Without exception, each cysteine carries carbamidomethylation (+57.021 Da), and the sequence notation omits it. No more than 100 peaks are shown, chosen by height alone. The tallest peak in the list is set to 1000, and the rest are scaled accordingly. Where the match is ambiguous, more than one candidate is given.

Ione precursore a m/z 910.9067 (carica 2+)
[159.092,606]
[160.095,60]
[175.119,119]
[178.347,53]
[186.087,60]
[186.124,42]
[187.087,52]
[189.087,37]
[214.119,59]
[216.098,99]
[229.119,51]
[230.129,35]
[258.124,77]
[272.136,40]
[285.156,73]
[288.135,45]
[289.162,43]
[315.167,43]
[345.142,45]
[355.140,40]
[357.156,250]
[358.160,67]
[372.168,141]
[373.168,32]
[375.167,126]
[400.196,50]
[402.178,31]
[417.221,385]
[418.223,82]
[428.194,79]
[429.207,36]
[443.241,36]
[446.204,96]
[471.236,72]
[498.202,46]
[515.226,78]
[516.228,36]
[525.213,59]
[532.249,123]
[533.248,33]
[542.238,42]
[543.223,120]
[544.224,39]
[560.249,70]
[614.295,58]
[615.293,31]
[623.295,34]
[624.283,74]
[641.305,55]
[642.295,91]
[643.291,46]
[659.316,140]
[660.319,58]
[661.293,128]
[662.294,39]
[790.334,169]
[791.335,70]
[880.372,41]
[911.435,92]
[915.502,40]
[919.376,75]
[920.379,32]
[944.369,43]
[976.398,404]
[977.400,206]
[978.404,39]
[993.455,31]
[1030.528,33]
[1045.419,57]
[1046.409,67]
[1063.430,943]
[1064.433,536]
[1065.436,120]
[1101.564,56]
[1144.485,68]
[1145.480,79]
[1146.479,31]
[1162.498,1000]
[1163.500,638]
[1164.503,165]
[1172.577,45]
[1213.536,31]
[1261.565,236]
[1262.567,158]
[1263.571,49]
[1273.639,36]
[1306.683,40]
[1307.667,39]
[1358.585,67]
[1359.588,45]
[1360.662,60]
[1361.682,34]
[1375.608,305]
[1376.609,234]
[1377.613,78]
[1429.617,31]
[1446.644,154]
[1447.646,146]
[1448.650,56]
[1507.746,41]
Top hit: STWANVVSGEEEDQNR (prob. 99%)
Mods: none | Chemical formula: C74H113N23O31 | Theoretical neutral mass: 1819.7973 Da | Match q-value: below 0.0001 | Source protein: Putative serine protease-like protein (Q8RWB6) | Location: 38-53 | Neutral mass: 1819.799 Da
Ion assignments: 175.119 y1; 289.162 y2; 417.221 y3; 532.249 y4; 661.293 y5; 790.334 y6; 919.376 y7; 976.398 y8; 1063.430 y9; 1162.498 y10; 1261.565 y11; 1375.608 y12; 1446.644 y13; 189.087 b2; 375.167 b3; 446.204 b4; 560.249 b5; 659.316 b6; 272.136 y2-NH3; 400.196 y3-NH3; 515.226 y4-NH3; 1045.419 y9-H2O; 1046.409 y9-NH3; 1144.485 y10-H2O; 1145.480 y10-NH3; 1358.585 y12-NH3; 1429.617 y13-NH3; 357.156 b3-H2O; 428.194 b4-H2O; 542.238 b5-H2O; 543.223 b5-NH3; 641.305 b6-H2O; 642.295 b6-NH3; 186.087 internal AN; 186.124 internal NV-CO; 214.119 internal NV; 230.129 internal WA-CO; 258.124 internal WA; 285.156 internal ANV; 288.135 internal TW; 372.168 internal WAN; 471.236 internal WANV; 159.092 W immonium; 160.095 W immonium+i; 358.160 b3-H2O+i; 373.168 internal WAN+i; 418.223 y3+i; 516.228 y4-NH3+i; 533.248 y4+i; 544.224 b5-NH3+i; 660.319 b6+i; 662.294 y5+i; 791.335 y6+i; 920.379 y7+i; 977.400 y8+i; 978.404 y8+2i; 1064.433 y9+i; 1065.436 y9+2i; 1146.479 y10-NH3+i; 1163.500 y10+i; 1164.503 y10+2i; 1262.567 y11+i; 1263.571 y11+2i; 1359.588 y12-NH3+i; 1376.609 y12+i; 1377.613 y12+2i; 1447.646 y13+i; 1448.650 y13+2i

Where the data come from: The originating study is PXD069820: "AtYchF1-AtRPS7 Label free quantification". Organism(s): Arabidopsis thaliana. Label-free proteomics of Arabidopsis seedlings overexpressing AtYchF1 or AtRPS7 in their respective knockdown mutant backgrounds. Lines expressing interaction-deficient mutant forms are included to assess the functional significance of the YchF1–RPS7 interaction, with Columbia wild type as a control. The sample: material: whole seedlings; time: 11 days old. The protease here was trypsin. The fragmentation method was HCD, and the measurements were made on Orbitrap Fusion Lumos.